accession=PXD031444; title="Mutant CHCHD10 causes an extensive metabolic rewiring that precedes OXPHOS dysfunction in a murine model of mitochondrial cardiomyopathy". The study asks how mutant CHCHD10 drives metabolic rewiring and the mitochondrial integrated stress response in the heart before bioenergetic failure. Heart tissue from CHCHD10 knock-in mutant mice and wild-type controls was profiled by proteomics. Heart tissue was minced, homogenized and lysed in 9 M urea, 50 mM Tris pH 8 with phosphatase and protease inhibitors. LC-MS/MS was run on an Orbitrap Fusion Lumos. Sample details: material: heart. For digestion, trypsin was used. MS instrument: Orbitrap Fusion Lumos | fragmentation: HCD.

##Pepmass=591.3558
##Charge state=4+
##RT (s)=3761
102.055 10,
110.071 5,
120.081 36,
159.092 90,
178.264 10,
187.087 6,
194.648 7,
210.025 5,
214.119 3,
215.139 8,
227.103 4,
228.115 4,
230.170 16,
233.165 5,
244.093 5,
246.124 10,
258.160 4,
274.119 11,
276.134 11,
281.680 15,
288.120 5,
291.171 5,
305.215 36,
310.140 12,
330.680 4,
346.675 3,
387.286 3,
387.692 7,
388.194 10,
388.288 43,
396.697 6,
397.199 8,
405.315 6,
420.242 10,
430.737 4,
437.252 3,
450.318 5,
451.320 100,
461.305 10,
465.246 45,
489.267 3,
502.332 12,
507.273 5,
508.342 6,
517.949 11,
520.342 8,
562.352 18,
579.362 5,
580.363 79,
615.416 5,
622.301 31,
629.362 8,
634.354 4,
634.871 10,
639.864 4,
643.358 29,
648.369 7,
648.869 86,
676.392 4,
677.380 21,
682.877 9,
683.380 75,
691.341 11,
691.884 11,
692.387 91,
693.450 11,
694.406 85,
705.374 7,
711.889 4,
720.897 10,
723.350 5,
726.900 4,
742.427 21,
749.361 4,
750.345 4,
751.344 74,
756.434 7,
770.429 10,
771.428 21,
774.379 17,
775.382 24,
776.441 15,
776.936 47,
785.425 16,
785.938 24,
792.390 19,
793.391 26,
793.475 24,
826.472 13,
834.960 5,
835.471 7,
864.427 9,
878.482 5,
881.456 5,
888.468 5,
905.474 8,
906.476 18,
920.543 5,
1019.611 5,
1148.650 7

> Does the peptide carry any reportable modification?
Yes, it bears a TMTpro tag on K6 and a TMTpro tag on K16.

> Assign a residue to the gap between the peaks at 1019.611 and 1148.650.
Gap of 129.039 observed, consistent with residue mass 129.043 for glutamate (E).

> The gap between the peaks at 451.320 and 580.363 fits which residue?
They sit 129.043 apart, and that matches glutamate (E) (residue mass 129.043).

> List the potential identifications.
TGETVK[+304.2071]VEHVVSVLEK[+304.2071] - strong

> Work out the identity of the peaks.
y1 = 451.320, y2 = 580.363, b12-H2O++ = 776.936, int. VEHV = 465.246, intact tag = 305.215, b9++ = 643.358, b12++ = 785.938, b11++ = 742.427, y2-H2O = 562.352, y2-H2O++ = 281.680, b13-H2O++ = 826.472, y3 = 693.450, imm E = 102.055, b8 = 1148.650, b13++ = 835.471, b7 = 1019.611, imm H = 110.071, b6 = 920.543, b3 = 288.120, b9-H2O++ = 634.354

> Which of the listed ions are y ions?
y1, y2 and y3.

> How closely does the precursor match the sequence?
Error in ppm: +7.5 (calculated m/z 591.3514).

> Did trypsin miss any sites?
Total missed: 1 (after K6).